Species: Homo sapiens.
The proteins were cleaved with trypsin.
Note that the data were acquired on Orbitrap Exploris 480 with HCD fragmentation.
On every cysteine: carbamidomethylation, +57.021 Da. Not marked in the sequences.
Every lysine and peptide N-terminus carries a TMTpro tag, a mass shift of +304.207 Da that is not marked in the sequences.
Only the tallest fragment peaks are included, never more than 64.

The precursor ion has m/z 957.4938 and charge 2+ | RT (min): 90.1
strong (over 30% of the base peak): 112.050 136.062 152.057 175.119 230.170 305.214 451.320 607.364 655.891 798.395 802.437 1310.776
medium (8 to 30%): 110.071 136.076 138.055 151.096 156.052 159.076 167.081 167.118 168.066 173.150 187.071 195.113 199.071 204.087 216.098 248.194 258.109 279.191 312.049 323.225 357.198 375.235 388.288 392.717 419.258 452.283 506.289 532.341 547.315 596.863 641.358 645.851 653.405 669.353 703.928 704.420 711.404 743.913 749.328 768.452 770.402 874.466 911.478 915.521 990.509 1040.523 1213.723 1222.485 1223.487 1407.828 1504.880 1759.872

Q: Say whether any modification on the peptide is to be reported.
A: None to report.

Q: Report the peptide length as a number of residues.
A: 10 amino acid residues.

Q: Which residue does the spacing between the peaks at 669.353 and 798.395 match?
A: The separation is 129.042, consistent with glutamate (E) at residue mass 129.043.

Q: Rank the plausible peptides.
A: NSYEIEYMEK
Chance of being right: 0.99

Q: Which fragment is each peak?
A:
m/z 136.076: imm(Y)
m/z 305.214: tag ion
m/z 419.258: b1
m/z 451.320: y1
m/z 506.289: b2
m/z 641.358: a3
m/z 669.353: b3
m/z 711.404: y3
m/z 770.402: a4
m/z 798.395: b4
m/z 874.466: y4
m/z 911.478: b5
m/z 1040.523: b6